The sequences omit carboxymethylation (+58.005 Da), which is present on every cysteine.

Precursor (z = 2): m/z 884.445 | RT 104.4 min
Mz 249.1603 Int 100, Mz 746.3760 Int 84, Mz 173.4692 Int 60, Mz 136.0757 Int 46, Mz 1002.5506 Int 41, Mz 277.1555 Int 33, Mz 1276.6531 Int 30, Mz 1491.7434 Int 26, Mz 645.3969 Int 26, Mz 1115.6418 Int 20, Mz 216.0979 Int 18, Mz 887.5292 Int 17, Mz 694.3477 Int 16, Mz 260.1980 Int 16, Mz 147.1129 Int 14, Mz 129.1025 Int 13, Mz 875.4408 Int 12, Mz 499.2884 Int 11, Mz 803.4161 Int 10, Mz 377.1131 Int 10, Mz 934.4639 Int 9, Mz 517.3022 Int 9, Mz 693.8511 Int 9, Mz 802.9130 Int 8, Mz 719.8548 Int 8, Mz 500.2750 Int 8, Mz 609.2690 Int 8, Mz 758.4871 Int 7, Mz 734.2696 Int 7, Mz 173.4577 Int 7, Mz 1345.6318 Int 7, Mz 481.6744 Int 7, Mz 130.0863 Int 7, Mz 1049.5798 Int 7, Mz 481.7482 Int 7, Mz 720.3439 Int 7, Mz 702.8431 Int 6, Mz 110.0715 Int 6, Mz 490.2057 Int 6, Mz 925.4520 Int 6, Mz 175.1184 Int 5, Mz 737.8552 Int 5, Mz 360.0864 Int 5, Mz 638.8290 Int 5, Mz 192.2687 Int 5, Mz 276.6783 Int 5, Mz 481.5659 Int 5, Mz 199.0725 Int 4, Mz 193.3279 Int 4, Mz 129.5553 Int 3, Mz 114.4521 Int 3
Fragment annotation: 147.1129 is y1 +K, 260.1980 is y2 +L, 517.3022 is y4 +QE, 645.3969 is y5 +K, 758.4871 is y6 +I, 887.5292 is y7 +E, 1002.5506 is y8 +D, 1115.6418 is y9 +I, 1276.6531 is y10 +C, 638.8290 is y10(2+), 1491.7434 is y12 +SQ, 746.3760 is y12(2+), 802.9130 is y13(2+) +I, 277.1555 is b2 +YI, 129.1025 is y1-18, 130.0863 is y1-17, 499.2884 is y4-18, 500.2750 is y4-17, 693.8511 is y11-18(2+), 694.3477 is y11-17(2+), 737.8552 is y12-17(2+), 249.1603 is a2, 875.4408 is p-18(2+), 216.0979 is int. SQ, 377.1131 is int. SQC, 136.0757 is Imm-Y, 803.4161 is y13(2+)+i
Sequence: YISQCIDEIKQELK
Conf.: 99%
Modifications: only the fixed ones | Molecular formula: C77H126N18O27S | Calculated mass: 1766.8761 Da | Residues the ladder does not order: S3-Q4, Q11-E12

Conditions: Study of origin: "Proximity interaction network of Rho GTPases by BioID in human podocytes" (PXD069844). The sample was obtained from Homo sapiens. Conditions of this sample: material: immortalized podocytes, streptavidin pulldown; treatment: BioID bait Cdc42; genotype: wild type. enzyme=trypsin. Acquired on Orbitrap Fusion.